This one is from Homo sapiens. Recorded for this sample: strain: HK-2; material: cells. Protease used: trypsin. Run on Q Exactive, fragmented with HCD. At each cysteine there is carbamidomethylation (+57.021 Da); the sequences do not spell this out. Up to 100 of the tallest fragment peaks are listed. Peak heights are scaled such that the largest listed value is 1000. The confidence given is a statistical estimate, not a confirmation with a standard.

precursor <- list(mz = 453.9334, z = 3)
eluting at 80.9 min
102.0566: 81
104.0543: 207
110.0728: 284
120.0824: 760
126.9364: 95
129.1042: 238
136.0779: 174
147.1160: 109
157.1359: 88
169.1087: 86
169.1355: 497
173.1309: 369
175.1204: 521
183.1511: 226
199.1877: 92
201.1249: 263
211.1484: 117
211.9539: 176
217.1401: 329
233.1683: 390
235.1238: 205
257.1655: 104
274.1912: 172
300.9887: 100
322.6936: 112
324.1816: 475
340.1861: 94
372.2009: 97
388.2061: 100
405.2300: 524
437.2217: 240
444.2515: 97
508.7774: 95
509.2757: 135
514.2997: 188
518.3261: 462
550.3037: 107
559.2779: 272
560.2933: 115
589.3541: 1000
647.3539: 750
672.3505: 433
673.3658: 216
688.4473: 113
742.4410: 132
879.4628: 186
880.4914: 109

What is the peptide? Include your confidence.
1) SLDKDIVALMVR (prob. 0.99)

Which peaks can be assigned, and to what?
104.0543: immonium M, 173.1309: a2, 175.1204: y1, 201.1249: b2, 257.1655: y2-NH3, 274.1912: y2, 388.2061: y3-NH3, 405.2300: y3, 444.2515: b4, 514.2997: y9-NH3++, 559.2779: b5, 589.3541: y5

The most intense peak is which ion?
At m/z 589.3541: y5, corresponding to the last 5 residues (ALMVR), charge 1+.

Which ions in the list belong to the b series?
b2, b4 and b5.